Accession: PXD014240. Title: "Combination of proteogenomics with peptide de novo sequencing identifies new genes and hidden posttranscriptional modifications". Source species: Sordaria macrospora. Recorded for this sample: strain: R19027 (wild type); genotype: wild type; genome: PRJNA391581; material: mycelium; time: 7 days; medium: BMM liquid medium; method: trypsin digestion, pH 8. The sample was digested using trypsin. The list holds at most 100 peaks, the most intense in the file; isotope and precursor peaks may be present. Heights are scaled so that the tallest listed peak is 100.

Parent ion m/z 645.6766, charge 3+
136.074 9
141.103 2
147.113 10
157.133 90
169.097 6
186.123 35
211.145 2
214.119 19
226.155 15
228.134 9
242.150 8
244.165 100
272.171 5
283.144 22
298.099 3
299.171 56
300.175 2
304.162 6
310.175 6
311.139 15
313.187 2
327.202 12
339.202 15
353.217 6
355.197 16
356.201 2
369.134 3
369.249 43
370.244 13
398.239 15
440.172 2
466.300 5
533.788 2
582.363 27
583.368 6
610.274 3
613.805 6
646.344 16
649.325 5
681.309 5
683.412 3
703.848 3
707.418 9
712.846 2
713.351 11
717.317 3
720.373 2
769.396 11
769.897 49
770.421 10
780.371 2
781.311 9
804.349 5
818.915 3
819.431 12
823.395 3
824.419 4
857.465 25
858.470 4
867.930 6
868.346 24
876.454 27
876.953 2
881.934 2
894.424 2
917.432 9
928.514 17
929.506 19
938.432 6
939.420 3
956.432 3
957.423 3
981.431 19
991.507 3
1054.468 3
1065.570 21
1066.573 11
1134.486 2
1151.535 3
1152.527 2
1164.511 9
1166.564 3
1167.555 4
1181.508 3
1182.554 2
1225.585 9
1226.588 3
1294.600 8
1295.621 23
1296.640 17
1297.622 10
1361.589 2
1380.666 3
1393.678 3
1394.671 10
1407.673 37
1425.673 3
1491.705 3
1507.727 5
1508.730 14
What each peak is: 147.113 y1 | 244.165 y2 | 582.363 y5 | 683.412 y6 | 857.465 y8 | 928.514 y9 | 1065.570 y10 | 1225.585 y11 | 712.846 y13²⁺ | 769.396 y14²⁺ | 818.915 y15²⁺ | 299.171 b3 | 398.239 b4 | 226.155 y2-H2O | 355.197 y3-NH3 | 1407.673 y13-NH3 | 703.848 y13-H2O²⁺ | 157.133 a2 | 370.244 a4 | 186.123 internal NV-CO | 211.145 internal PL | 214.119 internal NV | 228.134 internal LN | 242.150 internal LQ | 298.099 internal C(+57.02)H | 313.187 internal LQA | 327.202 internal LNV | 339.202 internal PLQ | 369.134 internal AC(+57.02)H | 440.172 internal AC(+57.02)HA | 300.175 b3 isotope | 356.201 y3-NH3 isotope | 583.368 y5 isotope | 858.470 y8 isotope | 1066.573 y10 isotope | 1226.588 y11 isotope
Possible identities:
* ALNVLQAC(+57.02)HASSTPLQPK: confident
Modifications: carbamidomethylation on C8
Elemental formula: C83H139N25O26S
Precursor error: +1.9 ppm
From protein: Replication factor C subunit 3 (SMACR_08123, A0A8S8ZCJ6)
Location: 249-266
Taxon: Sordaria macrospora
Residues the ladder does not order: A1-N3, Q6-A7, P14-Q16